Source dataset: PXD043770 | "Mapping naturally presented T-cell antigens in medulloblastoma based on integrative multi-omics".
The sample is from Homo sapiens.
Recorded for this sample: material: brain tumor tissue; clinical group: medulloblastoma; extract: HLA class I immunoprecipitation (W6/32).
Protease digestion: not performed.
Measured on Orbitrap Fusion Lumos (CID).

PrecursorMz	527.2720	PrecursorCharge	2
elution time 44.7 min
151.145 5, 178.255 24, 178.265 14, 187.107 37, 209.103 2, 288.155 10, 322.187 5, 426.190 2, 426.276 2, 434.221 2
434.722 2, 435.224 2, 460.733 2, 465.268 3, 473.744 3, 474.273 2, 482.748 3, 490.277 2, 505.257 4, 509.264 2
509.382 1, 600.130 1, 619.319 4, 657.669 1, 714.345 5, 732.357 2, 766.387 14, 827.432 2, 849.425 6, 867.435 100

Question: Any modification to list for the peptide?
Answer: None to report.

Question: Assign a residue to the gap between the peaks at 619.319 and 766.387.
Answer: The peaks are 147.068 apart, matching phenylalanine (F) with residue mass 147.068.

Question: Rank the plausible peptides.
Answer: AHLPAEFTPA
Match confidence: confident, 99%

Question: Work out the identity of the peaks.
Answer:
- 187.107: y2+
- 288.155: y3+
- 435.224: y4+
- 732.357: y7+
- 209.103: b2+
- 322.187: b3+
- 490.277: b5+
- 619.319: b6+
- 766.387: b7+
- 867.435: b8+
- 434.221: b8++
- 482.748: b9++
- 714.345: y7-H2O+
- 827.432: y8-H2O+
- 849.425: b8-H2O+
- 473.744: b9-H2O++
- 434.722: b8++ isotope

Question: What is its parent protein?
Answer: Hemoglobin subunit alpha (HBA1, P69905), residues 112 to 121.